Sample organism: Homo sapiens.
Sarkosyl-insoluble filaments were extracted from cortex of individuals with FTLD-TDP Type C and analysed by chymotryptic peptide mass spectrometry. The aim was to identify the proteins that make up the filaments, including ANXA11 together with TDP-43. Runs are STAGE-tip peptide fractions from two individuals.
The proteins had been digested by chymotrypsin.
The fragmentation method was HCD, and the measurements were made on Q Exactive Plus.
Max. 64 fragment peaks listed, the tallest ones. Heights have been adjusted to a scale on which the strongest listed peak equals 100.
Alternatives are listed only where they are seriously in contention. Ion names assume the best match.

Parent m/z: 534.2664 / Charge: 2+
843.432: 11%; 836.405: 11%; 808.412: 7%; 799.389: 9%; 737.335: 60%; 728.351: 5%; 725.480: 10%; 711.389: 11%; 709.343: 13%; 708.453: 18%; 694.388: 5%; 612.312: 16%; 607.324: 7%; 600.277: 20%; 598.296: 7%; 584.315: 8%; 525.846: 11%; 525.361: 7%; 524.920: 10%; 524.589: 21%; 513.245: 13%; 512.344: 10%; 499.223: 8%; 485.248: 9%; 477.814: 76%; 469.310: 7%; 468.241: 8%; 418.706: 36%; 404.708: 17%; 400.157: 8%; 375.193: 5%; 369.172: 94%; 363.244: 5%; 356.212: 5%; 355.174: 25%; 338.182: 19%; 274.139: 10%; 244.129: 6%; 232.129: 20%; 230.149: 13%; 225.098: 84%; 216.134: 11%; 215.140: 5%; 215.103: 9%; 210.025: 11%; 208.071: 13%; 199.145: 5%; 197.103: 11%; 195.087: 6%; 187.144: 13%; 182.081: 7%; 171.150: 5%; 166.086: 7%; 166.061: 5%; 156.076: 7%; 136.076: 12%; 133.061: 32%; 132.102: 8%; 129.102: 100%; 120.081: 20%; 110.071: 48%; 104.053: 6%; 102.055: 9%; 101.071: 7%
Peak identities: 133.061 = y1 +N, 232.129 = y2 +V, 843.432 = y7, 225.098 = b2 +SH, 338.182 = b3 +L, 485.248 = b4 +F, 600.277 = b5 +D, 737.335 = b6 +H, 369.172 = b6²⁺, 836.405 = b7 +V, 418.706 = b7²⁺, 468.241 = b8²⁺ +V, 215.103 = y2-NH3, 197.103 = a2, 709.343 = a6, 808.412 = a7, 171.150 = int VV-CO, 199.145 = int VV, 513.245 = int HLFD, 110.071 = Imm-H, 120.081 = Imm-F
Assignment: SHLFDHVVN
How sure: 0.99
Chemical formula: C48H70N14O14 | Error: -1.3 ppm | Share of listed intensity explained: 48% | Bond coverage: 7 of 8 | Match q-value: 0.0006 | Source protein: Unconventional myosin-VI (MYO6, Q9UM54) | Organism: Homo sapiens | Measured neutral mass: 1066.518 Da | Cleavage: one end was not made by the enzyme | Order taken from the database: S1-H2